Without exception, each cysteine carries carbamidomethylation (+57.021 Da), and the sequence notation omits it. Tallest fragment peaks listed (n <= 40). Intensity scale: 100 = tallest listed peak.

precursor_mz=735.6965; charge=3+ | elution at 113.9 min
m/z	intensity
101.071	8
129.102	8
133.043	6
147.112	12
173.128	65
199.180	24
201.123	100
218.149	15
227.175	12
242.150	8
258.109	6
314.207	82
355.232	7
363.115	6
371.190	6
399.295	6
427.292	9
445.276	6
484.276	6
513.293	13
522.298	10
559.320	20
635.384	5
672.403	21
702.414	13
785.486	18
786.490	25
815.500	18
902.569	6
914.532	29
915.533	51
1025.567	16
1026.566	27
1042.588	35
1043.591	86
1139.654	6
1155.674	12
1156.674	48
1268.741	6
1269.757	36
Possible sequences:
  MACPDMTLEQNVLSALGQVK | probable, 90%
Modifications: only the fixed ones
Chemical formula: C92H157N25O31S3
Calculated monoisotopic mass: 2204.0639 Da
Share of listed intensity explained: 14%
Backbone bonds with an ion: 5 of 19
Precursor neutral mass: 2204.068 Da
Order taken from the database: M1-C3, P4-E9, Q10-V12, S14-V19
Annotated peaks: 101.071 -> imm. Q | 129.102 -> y1-H2O | 133.043 -> imm. C(cam) | 147.112 -> y1 | 363.115 -> b3 | 702.414 -> y7 | 815.500 -> y8 | 1139.654 -> y11-NH3 | 1156.674 -> y11
Likely co-fragmented peptide: TVLIQELINNIAK, 2+, precursor 734.94. Ions: 201.123 -> b2 | 218.149 -> y2 | 314.207 -> b3 | 427.292 -> b4 | 445.276 -> y4 | 559.320 -> y5 | 672.403 -> y6 | 785.486 -> y7 | 914.532 -> y8 | 1042.588 -> y9 | 1155.674 -> y10

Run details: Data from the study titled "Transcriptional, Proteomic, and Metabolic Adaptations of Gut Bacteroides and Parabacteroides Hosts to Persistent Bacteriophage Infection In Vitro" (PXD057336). The protein sample was treated with trypsin for digestion. Measured on Orbitrap Exploris 480 (HCD).